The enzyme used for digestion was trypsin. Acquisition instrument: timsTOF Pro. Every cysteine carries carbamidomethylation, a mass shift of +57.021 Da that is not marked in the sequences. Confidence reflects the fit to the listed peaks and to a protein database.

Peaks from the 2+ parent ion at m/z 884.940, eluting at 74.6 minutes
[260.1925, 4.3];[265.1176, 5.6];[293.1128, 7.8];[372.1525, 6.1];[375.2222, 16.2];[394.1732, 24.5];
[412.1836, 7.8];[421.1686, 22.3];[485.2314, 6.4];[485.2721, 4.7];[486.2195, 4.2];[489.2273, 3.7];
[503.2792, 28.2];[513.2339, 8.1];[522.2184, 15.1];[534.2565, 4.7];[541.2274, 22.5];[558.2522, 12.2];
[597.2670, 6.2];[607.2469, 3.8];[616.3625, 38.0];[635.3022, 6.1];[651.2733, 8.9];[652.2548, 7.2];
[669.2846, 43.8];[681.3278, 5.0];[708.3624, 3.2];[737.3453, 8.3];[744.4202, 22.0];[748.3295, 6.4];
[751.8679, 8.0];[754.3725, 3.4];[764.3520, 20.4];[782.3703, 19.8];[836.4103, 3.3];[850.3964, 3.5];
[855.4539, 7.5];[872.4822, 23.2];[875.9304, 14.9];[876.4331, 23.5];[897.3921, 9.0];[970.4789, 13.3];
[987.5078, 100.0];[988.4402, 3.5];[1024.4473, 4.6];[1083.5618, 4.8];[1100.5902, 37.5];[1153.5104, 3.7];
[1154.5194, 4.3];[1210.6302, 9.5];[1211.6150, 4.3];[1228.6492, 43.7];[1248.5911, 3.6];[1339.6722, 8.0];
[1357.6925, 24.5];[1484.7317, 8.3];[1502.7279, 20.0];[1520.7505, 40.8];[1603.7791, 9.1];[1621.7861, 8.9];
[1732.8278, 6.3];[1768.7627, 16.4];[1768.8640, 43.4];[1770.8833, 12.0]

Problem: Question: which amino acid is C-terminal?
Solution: K, lysine.

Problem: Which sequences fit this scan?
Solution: FTYEQIDQQLQDLK
Chance of being right: 0.99

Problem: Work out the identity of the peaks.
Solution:
y2: 260.1925
TY internal: 265.1176
YE internal: 293.1128
DQQ internal: 372.1525
y3: 375.2222
b3-18: 394.1732
b3: 412.1836
YEQ internal: 421.1686
QIDQ internal: 485.2314
y4-18: 485.2721
EQID internal: 486.2195
y4: 503.2792
a4: 513.2339
TYEQ internal: 522.2184
YEQI internal: 534.2565
b4: 541.2274
y5: 616.3625
b5-18: 651.2733
b5-17: 652.2548
b5: 669.2846
y6: 744.4202
y12-18^2: 751.8679
a6: 754.3725
b6-18: 764.3520
b6: 782.3703
y7-17: 855.4539
y7: 872.4822
precursor-18^2: 875.9304
precursor-17^2: 876.4331
b7: 897.3921
y8-17: 970.4789
y8: 987.5078
y9-17: 1083.5618
y9: 1100.5902
b9: 1153.5104
b9 13C: 1154.5194
y10-18: 1210.6302
y10-17: 1211.6150
y10: 1228.6492
b10-18: 1248.5911
y11-18: 1339.6722
y11: 1357.6925
y12-18: 1502.7279
y12: 1520.7505
y13-18: 1603.7791
y13: 1621.7861
precursor: 1768.8640